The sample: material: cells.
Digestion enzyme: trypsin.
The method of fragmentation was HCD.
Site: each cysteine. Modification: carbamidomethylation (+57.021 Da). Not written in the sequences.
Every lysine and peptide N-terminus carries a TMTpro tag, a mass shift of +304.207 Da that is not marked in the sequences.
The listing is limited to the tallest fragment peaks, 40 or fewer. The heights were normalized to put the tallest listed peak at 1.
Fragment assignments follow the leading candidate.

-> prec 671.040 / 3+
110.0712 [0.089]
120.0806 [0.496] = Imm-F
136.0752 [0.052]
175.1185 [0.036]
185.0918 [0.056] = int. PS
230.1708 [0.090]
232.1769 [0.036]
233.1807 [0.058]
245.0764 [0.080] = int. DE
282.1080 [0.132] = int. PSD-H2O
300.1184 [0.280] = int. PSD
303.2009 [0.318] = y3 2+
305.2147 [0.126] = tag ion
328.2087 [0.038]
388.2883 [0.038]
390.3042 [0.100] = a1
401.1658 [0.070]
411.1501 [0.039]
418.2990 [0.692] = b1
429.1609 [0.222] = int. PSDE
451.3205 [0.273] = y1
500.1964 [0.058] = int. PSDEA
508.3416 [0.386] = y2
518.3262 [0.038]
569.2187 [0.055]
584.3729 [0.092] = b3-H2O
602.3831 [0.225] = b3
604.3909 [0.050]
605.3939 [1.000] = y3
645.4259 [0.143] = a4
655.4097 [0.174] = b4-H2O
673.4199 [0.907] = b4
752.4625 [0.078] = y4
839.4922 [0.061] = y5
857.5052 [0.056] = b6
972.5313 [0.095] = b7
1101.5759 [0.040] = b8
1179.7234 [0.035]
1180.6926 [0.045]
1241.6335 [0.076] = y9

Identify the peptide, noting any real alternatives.
LPSAPSDEASFPGK
Match confidence: 99%